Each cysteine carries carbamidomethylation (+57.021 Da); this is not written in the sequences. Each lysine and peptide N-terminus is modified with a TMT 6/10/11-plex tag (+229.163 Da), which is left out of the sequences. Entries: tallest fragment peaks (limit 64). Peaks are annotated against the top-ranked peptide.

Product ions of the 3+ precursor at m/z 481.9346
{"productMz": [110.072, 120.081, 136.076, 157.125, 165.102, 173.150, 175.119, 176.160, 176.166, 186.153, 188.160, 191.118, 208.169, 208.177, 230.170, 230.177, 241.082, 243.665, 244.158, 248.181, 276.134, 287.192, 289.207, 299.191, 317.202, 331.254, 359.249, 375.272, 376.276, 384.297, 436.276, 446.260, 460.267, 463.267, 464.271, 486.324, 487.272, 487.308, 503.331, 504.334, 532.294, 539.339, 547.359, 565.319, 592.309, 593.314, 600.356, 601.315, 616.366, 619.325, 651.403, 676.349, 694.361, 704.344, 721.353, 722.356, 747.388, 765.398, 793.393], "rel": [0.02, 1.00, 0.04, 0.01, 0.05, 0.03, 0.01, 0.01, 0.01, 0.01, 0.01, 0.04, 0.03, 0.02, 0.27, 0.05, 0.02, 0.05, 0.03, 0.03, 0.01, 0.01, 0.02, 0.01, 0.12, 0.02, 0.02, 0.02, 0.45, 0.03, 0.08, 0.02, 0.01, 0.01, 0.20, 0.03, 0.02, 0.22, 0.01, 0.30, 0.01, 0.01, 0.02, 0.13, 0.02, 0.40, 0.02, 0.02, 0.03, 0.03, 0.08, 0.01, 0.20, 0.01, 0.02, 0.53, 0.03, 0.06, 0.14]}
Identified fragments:
mz,ion
376.276,y(1)
504.334,y(2)
651.403,y(3)
317.202,b(1)
464.271,b(2)
593.314,b(3)
722.356,b(4)
793.393,b(5)
359.249,y(1)-NH3
486.324,y(2)-H2O
487.308,y(2)-NH3
244.158,y(2)-NH3(2+)
446.260,b(2)-H2O
704.344,b(4)-H2O
289.207,a(1)
436.276,a(2)
565.319,a(3)
694.361,a(4)
765.398,a(5)
276.134,FQ internal
120.081,Imm-F
230.170,intact tag
Plausible peptides:
  SFEEAFQK (firm, 99%)
Calculated mass: 1442.7811 Da
Bonds covered: 7 of 7
From protein: Multifunctional protein CAD (CAD, P27708)
Protein's organism: Homo sapiens

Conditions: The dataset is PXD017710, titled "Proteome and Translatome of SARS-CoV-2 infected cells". Taxonomy: Homo sapiens. Recorded for this sample: run type: fraction series; material: cells; fraction: 4. Protein cleavage by trypsin. Spectra were acquired by HCD fragmentation; the instrument was Q Exactive HF.